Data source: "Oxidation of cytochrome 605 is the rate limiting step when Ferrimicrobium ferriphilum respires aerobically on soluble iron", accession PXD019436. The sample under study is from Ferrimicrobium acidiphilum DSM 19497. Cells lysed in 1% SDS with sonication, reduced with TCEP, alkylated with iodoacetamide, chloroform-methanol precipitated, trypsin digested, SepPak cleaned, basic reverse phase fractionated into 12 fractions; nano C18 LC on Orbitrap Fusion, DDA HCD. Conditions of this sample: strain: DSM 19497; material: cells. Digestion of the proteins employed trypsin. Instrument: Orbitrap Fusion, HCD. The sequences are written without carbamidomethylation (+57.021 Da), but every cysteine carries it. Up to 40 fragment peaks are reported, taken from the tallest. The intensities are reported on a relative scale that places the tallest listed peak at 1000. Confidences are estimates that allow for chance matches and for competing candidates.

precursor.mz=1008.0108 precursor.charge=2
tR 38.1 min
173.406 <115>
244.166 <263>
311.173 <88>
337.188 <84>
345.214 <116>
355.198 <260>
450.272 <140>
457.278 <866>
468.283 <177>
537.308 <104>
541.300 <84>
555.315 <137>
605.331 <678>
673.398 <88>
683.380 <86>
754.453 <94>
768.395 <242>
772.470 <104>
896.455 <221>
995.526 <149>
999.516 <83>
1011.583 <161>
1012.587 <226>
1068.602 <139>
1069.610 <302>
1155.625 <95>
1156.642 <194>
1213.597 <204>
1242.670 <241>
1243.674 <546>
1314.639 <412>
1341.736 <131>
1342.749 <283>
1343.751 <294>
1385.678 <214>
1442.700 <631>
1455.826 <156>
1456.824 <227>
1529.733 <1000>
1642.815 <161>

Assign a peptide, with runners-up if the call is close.
- GLTTLSGATW(+31.99)VQYPYTPK [probable]

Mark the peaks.
1529.733 -> y13, 605.331 -> y5, 1442.700 -> y12, 1314.639 -> y10, 244.166 -> y2, 355.198 -> b4-18, 768.395 -> y6, 896.455 -> y7, 1385.678 -> y11, 1213.597 -> y9, 468.283 -> b5-18, 1642.815 -> y14, 995.526 -> y8, 555.315 -> b6-18, 345.214 -> y3, 683.380 -> b8-18

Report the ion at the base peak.
m/z 1529.733 is y13: the last 13 residues (SGATWVQYPYTPK), charge 1+.